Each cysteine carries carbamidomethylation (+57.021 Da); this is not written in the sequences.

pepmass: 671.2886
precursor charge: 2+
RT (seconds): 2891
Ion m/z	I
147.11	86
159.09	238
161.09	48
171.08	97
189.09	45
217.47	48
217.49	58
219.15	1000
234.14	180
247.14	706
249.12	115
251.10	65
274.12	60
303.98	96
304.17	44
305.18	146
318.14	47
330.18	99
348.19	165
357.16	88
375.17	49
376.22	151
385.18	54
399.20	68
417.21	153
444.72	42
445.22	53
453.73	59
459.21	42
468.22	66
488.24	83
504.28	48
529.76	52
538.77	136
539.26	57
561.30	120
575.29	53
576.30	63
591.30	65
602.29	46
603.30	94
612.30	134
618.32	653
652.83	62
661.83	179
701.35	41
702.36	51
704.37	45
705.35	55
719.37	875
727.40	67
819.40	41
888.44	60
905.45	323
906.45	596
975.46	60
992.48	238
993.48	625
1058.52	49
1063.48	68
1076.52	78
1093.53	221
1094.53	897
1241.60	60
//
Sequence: YDDEDITDDIK
Reliability: good
Molecular formula: C56H84N12O26 | Precursor error: +0.5 ppm | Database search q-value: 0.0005 | Protein's organism: Danio rerio | Observed mass: 1340.563 Da | Order taken from the database: Y1-D2, D3-E4, D5-I6, T7-I10
Explained peaks:
| m/z | ion |
|---|---|
| 147.11 | y1 |
| 251.10 | a2 |
| 591.30 | y5 |
| 819.40 | y7 |
| 1063.48 | y9 |

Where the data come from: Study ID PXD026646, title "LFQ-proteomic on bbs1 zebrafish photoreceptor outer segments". The sample is from Danio rerio. Experimental condition: material: photoreceptor outer segments (retina); genotype: wild type sibling; time: adult, 5 months; extract: sucrose gradient enriched outer segments. The protein sample was treated with trypsin for digestion. These are HCD spectra acquired on Q Exactive HF.